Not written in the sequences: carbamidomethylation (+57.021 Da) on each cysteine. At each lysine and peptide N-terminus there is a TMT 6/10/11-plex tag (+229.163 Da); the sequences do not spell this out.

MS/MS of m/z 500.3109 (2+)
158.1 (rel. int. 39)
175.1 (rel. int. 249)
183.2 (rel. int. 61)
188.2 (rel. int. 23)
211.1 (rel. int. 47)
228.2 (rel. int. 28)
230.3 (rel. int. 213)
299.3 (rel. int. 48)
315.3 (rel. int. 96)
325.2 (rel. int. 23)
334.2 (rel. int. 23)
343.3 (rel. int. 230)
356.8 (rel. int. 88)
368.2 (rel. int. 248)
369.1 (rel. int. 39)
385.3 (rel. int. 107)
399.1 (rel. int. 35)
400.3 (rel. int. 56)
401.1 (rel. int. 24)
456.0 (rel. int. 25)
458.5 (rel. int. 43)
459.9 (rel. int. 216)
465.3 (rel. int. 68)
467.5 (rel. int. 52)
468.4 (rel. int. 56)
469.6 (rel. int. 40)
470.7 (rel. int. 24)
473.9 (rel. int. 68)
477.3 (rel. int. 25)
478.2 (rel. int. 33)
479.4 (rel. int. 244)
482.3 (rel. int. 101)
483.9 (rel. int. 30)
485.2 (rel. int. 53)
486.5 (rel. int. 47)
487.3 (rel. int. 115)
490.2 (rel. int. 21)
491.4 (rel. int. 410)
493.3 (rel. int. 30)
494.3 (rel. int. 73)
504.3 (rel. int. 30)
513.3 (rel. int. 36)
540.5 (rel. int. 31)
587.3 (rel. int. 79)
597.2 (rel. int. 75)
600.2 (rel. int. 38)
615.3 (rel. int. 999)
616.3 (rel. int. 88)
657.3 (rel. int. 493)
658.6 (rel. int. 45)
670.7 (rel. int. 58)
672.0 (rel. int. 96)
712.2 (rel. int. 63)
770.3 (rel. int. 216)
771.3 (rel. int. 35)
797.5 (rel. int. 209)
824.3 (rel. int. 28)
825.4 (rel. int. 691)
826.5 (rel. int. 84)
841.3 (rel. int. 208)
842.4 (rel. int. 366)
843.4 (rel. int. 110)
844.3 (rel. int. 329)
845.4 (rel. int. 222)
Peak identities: 175.1 (y1), 385.3 (y3), 513.3 (y4), 600.2 (y5), 657.3 (y6), 343.3 (b1), 400.3 (b2), 487.3 (b3), 615.3 (b4), 825.4 (b6), 158.1 (y1-17), 368.2 (y3-17), 597.2 (b4-18), 315.3 (a1), 797.5 (a6), 491.4 (precursor-18^2), 369.1 (y3-17+i), 616.3 (b4+i), 826.5 (b6+i)
Peptide: LGSQPIR
Match confidence: confident, 99%
Competing matches: none in contention
Share of listed intensity explained: 53%; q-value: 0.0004; Protein: Traf2 and NCK-interacting protein kinase (Tnik, P83510); Measured neutral mass: 998.607 Da; Order not fixed by the main ion series: P5-I6

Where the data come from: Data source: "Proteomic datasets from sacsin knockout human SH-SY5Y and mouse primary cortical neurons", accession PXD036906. In terms of species, the sample is from Mus musculus. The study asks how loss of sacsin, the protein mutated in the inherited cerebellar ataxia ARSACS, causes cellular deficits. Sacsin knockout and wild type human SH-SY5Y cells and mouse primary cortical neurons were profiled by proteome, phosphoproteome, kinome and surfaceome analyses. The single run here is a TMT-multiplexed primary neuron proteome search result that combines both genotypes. Proteins were proteolysed with trypsin. Fragmentation technique: CID. Fragment m/z values are accurate only to about 0.5.